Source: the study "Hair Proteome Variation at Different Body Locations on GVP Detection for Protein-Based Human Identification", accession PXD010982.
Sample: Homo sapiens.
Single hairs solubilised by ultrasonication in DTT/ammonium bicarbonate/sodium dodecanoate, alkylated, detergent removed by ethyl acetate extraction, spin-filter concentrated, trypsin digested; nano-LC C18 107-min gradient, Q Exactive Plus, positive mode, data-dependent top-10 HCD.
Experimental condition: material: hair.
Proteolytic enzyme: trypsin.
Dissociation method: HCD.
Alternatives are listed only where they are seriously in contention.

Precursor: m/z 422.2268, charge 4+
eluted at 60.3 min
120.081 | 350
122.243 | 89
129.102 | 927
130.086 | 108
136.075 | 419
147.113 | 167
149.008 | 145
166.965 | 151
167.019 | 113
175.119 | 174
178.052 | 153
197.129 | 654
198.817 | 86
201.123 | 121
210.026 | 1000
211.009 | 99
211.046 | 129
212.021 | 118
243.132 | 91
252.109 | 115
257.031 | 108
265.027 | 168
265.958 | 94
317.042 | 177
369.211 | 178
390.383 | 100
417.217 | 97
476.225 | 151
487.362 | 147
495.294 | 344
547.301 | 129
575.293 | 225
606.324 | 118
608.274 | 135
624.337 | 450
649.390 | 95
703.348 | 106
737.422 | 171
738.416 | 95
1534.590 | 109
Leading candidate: ELNHVQEVLEGYKK (90%)
Modifications: none; Elemental formula: C75H120N20O24; Calculated monoisotopic mass: 1684.8784 Da; Matched intensity: 43%; Bond coverage: 6 of 13; Cleavage: one end was not made by the enzyme; Residues whose order the peaks leave open: E1-L2, N3-V5, Q6-V8, G11-K13
Fragment assignments: 147.113 y1+; 495.294 y4+; 624.337 y5+; 737.422 y6+; 369.211 y6++; 547.301 y9++; 243.132 b2+; 129.102 y1-H2O+; 130.086 y1-NH3+; 606.324 y5-H2O+; 476.225 b4-H2O+; 575.293 b5-H2O+; 703.348 b6-H2O+; 136.075 immonium Y